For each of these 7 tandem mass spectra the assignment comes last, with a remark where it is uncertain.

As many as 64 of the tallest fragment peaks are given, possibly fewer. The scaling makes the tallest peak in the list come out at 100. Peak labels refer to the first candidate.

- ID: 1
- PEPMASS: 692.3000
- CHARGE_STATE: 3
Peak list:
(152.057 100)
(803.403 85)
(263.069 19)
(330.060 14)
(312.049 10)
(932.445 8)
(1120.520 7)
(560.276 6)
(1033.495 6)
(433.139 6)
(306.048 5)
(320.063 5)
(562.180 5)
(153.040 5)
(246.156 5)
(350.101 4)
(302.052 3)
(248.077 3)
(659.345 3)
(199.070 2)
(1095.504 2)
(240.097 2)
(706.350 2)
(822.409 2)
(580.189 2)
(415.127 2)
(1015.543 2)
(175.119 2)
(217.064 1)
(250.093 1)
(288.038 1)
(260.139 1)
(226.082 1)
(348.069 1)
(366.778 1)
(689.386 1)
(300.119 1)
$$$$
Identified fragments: nothing assigned
Proposed peptides: not identified

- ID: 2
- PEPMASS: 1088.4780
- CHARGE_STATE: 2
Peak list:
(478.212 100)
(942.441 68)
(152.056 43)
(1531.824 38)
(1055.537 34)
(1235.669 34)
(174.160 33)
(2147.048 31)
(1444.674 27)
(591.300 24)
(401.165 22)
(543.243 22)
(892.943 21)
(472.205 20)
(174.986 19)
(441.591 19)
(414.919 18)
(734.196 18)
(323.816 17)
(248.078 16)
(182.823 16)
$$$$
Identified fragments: 478.212 y4; 942.441 y8; 1055.537 y9; 1444.674 y13; 591.300 y5
Proposed peptides:
- NLQM[+15.9949]NDSC[+57.0215]AAISTYLN[+0.9840]SEK: 80%

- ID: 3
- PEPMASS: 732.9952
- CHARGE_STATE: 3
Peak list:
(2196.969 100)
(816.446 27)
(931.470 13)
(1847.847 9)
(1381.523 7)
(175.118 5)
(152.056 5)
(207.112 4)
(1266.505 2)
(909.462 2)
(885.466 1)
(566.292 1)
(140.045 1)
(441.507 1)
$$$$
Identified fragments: 2196.969 parent; 816.446 y6; 931.470 y7; 1847.847 y14; 1381.523 b11; 175.118 y1; 207.112 a2; 1266.505 b10
Proposed peptides:
- SFDC[+57.0215]QLRDEDN[+0.9840]AVRWER: 90%
Precursor mass error: -0.8 ppm | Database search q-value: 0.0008 | Source protein: WD repeat-containing protein 89 (CELE_T18D3.1, Q22540) | Location: 184-200 | Organism: Caenorhabditis elegans

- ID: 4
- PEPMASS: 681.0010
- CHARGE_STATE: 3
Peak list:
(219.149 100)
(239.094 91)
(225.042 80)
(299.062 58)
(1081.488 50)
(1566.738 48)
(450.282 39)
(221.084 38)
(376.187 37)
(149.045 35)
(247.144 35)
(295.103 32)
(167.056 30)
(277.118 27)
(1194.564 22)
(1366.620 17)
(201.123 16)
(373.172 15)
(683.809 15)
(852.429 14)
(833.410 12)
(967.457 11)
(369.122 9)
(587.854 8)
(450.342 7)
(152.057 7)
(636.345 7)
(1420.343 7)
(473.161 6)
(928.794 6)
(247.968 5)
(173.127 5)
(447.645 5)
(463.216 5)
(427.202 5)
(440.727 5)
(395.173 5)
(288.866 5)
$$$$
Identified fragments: 219.149 a2; 1081.488 y9; 1566.738 y14; 450.282 y3; 376.187 b3; 247.144 b2; 277.118 internal FE; 1194.564 y10; 1366.620 y12; 201.123 internal SL; 373.172 internal SLGD; 683.809 y12^2; 852.429 y7; 833.410 y15^2; 967.457 y8; 636.345 y5; 173.127 internal SL-28; 463.216 internal FEVS
Proposed peptides:
- VFEVSLGDLNN[+0.9840]SEADFRK: 80%
- VFEVSLGDLN[+0.9840]NSEADFRK: 15%
The peaks do not settle the modification site.
Source protein: Small ribosomal subunit protein eS1 (rps-3A, P48154) | Location: 64-81 | Organism: Caenorhabditis elegans

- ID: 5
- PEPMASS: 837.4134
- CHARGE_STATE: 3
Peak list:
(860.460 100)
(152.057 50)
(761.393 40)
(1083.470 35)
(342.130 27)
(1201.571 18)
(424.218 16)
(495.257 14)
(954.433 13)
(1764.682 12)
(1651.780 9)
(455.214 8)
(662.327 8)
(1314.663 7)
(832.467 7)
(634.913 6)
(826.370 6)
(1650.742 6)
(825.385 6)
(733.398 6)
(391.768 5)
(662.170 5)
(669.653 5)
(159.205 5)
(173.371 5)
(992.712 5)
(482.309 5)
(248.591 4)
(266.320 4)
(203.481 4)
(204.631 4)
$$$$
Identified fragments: 860.460 b8; 761.393 b7; 1083.470 y9; 342.130 internal PED; 1201.571 b11; 424.218 y3; 495.257 y4; 954.433 y8; 455.214 internal PEDL; 662.327 b6; 1314.663 b12; 832.467 a8; 1650.742 y14; 825.385 y7; 733.398 a7
Proposed peptides:
- SRGDFVVVPEDLLEQ[+0.9840]AC[+57.0215]VANYK: 85%
Precursor mass error: +1.0 ppm | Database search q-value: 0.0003 | Source protein: Acetyl-CoA carboxylase (pod-2, H2L0M0) | Location: 315-336 | Organism: Caenorhabditis elegans

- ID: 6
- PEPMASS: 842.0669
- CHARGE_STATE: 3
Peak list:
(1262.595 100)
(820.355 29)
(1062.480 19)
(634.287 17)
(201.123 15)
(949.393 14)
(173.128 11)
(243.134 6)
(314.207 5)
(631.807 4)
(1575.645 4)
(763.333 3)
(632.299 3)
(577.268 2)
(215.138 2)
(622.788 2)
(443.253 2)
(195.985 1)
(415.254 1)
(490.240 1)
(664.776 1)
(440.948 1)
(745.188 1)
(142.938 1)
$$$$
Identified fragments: nothing assigned
Proposed peptides: none found

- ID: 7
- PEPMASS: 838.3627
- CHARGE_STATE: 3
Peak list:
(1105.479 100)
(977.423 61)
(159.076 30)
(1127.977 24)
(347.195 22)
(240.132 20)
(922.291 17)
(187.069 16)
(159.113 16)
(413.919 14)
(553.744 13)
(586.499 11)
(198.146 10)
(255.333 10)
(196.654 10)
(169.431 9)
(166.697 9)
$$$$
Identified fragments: 1105.479 b10; 159.076 b2; 1127.977 y19^2; 240.132 b3-18; 553.744 y10^2
Proposed peptides:
- ASVKNKC[+57.0215]DDSWDDGIDEEDVSK selected as M+1: 60%

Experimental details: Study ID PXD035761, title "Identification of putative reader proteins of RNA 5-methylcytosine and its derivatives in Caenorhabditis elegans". The material is from Caenorhabditis elegans. Digestion of the proteins employed trypsin. What were the spectra measured on? Q Exactive. Fragment peaks have been charge-reduced to 1+ wherever their charge could be determined.